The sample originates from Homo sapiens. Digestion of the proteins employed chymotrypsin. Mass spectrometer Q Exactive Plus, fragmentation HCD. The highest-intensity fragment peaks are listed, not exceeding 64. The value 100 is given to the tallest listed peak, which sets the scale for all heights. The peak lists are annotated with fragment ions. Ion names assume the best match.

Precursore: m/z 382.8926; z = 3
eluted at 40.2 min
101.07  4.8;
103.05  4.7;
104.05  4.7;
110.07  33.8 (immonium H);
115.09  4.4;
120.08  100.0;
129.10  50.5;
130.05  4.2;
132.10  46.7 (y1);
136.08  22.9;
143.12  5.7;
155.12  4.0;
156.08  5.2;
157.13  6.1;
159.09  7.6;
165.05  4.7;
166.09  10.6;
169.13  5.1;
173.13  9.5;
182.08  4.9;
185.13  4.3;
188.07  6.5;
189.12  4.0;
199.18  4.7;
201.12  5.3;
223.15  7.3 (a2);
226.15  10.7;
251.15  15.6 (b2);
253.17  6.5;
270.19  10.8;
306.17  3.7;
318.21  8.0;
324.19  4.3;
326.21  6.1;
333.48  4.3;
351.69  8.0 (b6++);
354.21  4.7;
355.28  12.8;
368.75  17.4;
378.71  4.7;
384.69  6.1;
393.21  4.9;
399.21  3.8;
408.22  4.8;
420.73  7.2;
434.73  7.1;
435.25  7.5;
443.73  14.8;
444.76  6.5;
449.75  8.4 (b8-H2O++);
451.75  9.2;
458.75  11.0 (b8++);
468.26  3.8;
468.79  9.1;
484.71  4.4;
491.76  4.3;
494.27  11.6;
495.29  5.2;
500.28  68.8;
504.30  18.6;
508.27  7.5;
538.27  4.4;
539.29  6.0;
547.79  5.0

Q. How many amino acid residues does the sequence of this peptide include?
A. Residues: 10.

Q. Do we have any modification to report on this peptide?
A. Negative.

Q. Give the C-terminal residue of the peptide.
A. L/I, that is, leucine or isoleucine.

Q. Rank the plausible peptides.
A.
#1 HLAHKDLTVL (prob. 98%)